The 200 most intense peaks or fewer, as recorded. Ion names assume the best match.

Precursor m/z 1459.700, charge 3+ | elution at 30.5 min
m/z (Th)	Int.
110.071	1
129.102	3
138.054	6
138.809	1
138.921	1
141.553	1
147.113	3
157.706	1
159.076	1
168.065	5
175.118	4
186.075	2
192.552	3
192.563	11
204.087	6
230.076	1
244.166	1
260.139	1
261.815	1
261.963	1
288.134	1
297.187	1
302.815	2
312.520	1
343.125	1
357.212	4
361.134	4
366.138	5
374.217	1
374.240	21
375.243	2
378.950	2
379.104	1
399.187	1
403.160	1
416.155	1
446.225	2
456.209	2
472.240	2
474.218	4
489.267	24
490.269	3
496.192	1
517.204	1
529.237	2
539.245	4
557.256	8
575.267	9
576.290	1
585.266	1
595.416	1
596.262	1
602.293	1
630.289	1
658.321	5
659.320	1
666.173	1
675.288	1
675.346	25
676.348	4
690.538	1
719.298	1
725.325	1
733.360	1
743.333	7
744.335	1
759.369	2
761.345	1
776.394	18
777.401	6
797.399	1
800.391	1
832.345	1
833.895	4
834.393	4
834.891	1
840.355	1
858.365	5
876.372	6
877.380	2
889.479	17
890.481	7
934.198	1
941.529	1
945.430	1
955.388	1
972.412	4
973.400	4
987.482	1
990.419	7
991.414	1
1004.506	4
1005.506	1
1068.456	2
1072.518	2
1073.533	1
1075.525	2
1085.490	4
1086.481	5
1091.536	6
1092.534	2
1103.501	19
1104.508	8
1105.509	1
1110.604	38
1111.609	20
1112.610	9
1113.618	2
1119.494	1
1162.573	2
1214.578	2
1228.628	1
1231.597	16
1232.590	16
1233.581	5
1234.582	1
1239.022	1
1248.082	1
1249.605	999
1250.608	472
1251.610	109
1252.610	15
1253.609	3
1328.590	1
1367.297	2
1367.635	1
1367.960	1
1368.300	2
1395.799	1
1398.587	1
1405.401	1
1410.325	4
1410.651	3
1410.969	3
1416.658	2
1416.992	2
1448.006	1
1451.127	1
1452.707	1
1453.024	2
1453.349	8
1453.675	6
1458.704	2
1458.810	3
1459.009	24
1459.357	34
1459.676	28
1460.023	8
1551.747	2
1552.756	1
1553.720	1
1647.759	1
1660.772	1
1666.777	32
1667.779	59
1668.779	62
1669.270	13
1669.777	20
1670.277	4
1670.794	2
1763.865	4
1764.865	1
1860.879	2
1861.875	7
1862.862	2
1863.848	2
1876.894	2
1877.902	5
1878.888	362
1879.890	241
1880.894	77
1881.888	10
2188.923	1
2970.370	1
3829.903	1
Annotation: y1 147.113, y3 374.240, y4 489.267, y5 675.346, y6 776.394, y7 889.479, y8 1004.506, y9 1091.536, y10 1162.573, y11 1249.605, y1-H2O 129.102, y3-NH3 357.212, y4-NH3 472.240, y5-NH3 658.321, y6-NH3 759.369, y8-NH3 987.482, y11-H2O 1231.597, b24-H2O²⁺ 1328.590, internal SA 159.076, internal DN 230.076, internal TW-CO 260.139, internal TW 288.134, internal SASD 361.134, internal TPEA 399.187, internal TWD 403.160, internal WDN 416.155, internal TWDN 517.204, internal WDNL 529.237, y3 13C 375.243, y4 13C 490.269, y5-NH3 13C 659.320, y5 13C 676.348, y6 13C 777.401, y7 13C 890.481, y8 13C 1005.506, y9 13C 1092.534, y11-H2O 13C 1232.590, y11 13C 1250.608, y11 13C2 1251.610, y11 13C3 1252.610
Top candidate: VLAENYN[Deamidated]KSDNC[Carbamidomethyl]EDTPEAGYFAIAVVKKSASDLTWDNLK (20%); VLAENYNKSDN[Deamidated]C[Carbamidomethyl]EDTPEAGYFAIAVVKKSASDLTWDNLK (20%); VLAEN[Deamidated]YNKSDNC[Carbamidomethyl]EDTPEAGYFAIAVVKKSASDLTWDNLK (20%); anything else (40%)
Neutral mass: 4376.078 Da

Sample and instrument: The sample was taken from Homo sapiens. Sample conditions: material: blood plasma; clinical group: obesity; extract: undepleted plasma digest. The fragmentation method was HCD.